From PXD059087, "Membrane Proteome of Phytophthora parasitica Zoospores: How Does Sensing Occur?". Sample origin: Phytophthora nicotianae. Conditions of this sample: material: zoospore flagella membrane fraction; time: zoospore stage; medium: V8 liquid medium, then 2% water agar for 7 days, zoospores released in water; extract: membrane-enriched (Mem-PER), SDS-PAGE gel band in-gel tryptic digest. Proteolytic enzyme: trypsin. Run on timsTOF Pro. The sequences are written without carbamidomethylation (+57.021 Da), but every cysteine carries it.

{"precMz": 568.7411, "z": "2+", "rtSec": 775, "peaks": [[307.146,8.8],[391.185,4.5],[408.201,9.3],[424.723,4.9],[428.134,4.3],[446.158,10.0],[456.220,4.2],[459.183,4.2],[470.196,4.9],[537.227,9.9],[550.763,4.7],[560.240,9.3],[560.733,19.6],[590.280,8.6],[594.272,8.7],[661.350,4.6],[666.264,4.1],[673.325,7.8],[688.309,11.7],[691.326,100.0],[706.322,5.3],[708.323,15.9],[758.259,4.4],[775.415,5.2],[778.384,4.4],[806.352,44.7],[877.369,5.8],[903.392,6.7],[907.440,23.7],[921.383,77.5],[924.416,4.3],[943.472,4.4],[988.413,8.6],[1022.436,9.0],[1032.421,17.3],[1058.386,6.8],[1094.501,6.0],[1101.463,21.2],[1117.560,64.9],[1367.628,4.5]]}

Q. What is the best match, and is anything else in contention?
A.
1) NTDDPWTCK (prob. 0.99)

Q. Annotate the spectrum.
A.
307.15 y2
408.20 y3
428.13 b4-H2O
446.16 b4
594.27 y4
673.33 y5-H2O
691.33 y5
806.35 y6
921.38 y7
1022.44 y8